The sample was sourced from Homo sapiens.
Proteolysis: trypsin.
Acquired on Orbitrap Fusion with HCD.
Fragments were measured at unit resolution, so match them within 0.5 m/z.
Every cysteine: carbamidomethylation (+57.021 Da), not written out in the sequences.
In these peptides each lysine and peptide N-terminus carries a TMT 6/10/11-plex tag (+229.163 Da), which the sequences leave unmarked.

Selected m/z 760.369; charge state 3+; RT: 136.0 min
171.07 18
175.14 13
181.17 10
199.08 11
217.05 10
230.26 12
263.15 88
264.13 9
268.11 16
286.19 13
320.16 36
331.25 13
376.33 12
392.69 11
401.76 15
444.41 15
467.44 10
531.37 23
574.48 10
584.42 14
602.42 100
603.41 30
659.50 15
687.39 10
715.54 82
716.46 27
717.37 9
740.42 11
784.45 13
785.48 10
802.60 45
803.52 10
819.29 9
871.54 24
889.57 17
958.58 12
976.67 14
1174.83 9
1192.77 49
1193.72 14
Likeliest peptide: TLSAISSSTDPTSYDGFGPF 90% or TLSAISSSTDPTYSDGFGPF 10%
The order of two neighbouring residues is in doubt.
Mods: only the fixed ones
Monoisotopic mass: 2278.0844 Da
Bond coverage: 12 of 19
Organism: Homo sapiens
Termini: one end was not made by the enzyme
Peaks accounted for (best match): y2 263.15; y3 320.16; b1 331.25; b2 444.41; y4 467.44; b3 531.37; a4 574.48; b4-H2O 584.42; b4 602.42; b4 13C 603.41; b5 715.54; b5 13C 716.46; y7-H2O 784.45; b6 802.60; b6 13C 803.52; b7-H2O or y8-H2O 871.54; b7 889.57; b8-H2O 958.58; b8 976.67; b10 1192.77; b10 13C 1193.72